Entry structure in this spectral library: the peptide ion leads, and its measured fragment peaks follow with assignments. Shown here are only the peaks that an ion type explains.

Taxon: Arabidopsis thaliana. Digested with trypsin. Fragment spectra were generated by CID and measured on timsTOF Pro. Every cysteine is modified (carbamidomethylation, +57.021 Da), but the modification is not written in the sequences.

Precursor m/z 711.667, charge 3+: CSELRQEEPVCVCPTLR
323.676 13 y5++
452.210 11 b7++
486.312 36 y4
507.728 12 b8-H2O++
606.799 5 y10-H2O++
646.306 7 b5
646.350 43 y5
744.339 34 b12++
745.412 44 y6
888.425 9 y7-NH3
903.413 6 b7
905.444 34 y7
923.418 5 b15++
978.496 10 y16-NH3++
1015.444 7 b8-NH3
1032.455 100 b8
1101.567 86 y9
1129.509 66 b9
1200.588 18 a10
1228.584 42 b10
1388.615 41 b11
1885.971 21 y15
2133.022 94 prec
Estimated confidence: confident

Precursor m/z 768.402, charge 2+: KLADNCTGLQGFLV
231.170 9 y2
432.195 6 int CTGL
542.299 7 b5
551.268 6 b10++
571.277 14 b11-NH3++
659.393 6 y6-NH3
803.370 12 b7
860.405 18 b8
973.491 23 b9
1101.555 26 b10
1158.571 100 b11
1305.642 36 b12
Estimated confidence: confident

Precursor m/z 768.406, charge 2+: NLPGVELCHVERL
228.138 1 b2
382.219 1 b4
417.251 4 y3
606.326 1 y10++
610.317 2 b6
653.380 3 y5
759.878 2 prec-NH3++
813.406 5 y6
926.514 4 y7
1248.627 1 b11
1308.685 28 y11
1535.815 100 prec
Estimated confidence: confident